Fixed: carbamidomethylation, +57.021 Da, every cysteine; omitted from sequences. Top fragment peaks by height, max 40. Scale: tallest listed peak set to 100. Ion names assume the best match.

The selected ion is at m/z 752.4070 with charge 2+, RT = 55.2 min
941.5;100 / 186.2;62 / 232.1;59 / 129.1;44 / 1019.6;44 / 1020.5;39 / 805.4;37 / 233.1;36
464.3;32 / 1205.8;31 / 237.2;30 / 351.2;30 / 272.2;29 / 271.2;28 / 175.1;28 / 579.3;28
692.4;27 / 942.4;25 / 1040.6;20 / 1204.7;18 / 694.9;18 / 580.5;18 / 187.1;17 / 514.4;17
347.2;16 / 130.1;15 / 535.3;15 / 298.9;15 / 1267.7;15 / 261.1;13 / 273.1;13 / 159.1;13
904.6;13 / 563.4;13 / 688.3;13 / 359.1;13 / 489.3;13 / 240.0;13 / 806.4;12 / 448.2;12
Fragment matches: 175.1 [y1] | 232.1 [y2] | 347.2 [y3] | 448.2 [y4] | 579.3 [y5] | 692.4 [y6] | 805.4 [y7] | 904.6 [y8] | 1019.6 [y9] | 1204.7 [y11] | 129.1 [b2] | 186.2 [b3] | 271.2 [a4] | 806.4 [y7 iso1]
Proposed peptides:
* GAGLGKDVLLMTDGR with an M+1 precursor (90%)
Modifications: none | Molecular formula: C63H111N19O21S | Bonds covered: 12 of 14 | Observed mass: 1502.799 Da (M+1 peak) | Order taken from the database: G1-A2, G5-K6

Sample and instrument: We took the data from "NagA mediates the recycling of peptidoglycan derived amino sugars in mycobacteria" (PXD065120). Origin (species): Mycolicibacterium smegmatis. Proteins were proteolysed with trypsin. MS used: Orbitrap Fusion. Expect fragment mass errors of up to 0.5 m/z.